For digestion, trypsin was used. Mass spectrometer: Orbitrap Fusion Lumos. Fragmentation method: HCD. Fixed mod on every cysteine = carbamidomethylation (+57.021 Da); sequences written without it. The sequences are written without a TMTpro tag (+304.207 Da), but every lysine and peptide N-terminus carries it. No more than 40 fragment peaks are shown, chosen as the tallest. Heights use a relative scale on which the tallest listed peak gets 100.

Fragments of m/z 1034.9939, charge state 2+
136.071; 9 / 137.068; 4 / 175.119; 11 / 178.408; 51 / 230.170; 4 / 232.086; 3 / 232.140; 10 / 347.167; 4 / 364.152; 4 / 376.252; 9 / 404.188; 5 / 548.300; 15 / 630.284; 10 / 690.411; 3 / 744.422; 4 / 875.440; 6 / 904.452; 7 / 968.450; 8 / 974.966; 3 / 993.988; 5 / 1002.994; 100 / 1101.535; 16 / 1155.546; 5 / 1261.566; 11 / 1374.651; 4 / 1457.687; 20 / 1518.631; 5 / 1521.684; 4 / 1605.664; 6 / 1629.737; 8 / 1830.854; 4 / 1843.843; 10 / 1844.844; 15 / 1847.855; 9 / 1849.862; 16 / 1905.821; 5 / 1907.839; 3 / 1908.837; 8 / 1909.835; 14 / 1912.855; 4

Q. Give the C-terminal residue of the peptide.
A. Arginine, i.e. R.

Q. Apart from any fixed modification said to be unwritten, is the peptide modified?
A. Yes, it bears oxidation on M4.

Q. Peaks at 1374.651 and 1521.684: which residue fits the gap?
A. The residue mass of methionine (M) with oxidation is 147.035, which matches the gap of 147.033.

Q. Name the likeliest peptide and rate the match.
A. AGDM[Oxidation]ICPECGLVVGDR
Match confidence: 0.99

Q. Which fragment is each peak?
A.
* 175.12 = y1
* 347.17 = y3
* 376.25 = b1
* 548.30 = b3
* 744.42 = b5-CH4SO
* 875.44 = y8
* 904.45 = b6-CH4SO
* 968.45 = b6
* 1002.99 = p-CH4SO++
* 1101.54 = y10
* 1261.57 = y11
* 1374.65 = y12
* 1457.69 = y13-CH4SO
* 1521.68 = y13
* 1629.74 = y15-CH4SO

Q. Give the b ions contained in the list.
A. b1, b3 and b6.

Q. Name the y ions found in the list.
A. y1, y3, y8, y10, y11, y12 and y13.